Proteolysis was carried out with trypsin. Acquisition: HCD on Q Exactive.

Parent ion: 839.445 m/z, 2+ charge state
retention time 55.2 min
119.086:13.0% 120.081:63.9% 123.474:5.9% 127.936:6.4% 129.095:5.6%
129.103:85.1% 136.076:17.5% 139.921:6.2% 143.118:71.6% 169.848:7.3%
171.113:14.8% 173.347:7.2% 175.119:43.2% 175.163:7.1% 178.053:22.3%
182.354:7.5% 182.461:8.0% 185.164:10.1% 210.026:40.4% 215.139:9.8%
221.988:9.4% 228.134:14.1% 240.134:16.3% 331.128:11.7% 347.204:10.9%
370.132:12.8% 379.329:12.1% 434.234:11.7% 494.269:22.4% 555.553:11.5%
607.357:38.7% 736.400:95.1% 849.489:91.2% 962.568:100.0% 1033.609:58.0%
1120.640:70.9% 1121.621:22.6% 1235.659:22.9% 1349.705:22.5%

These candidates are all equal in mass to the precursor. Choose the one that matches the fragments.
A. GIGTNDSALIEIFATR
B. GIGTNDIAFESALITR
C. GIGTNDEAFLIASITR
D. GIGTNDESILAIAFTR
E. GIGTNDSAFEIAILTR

The answer is GIGTNDSALIEIFATR, option A. Matching b and y ions: 13 for A, 6 for B, 6 for C, 8 for D and 8 for E.

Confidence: 99%
Peak labels:
imm F: 120.081
a2: 143.118
b2: 171.113
y1: 175.119
b3: 228.134
y3: 347.204
y4: 494.269
y5: 607.357
y6: 736.400
y7: 849.489
y8: 962.568
y9: 1033.609
y10: 1120.640
y11: 1235.659
y12: 1349.705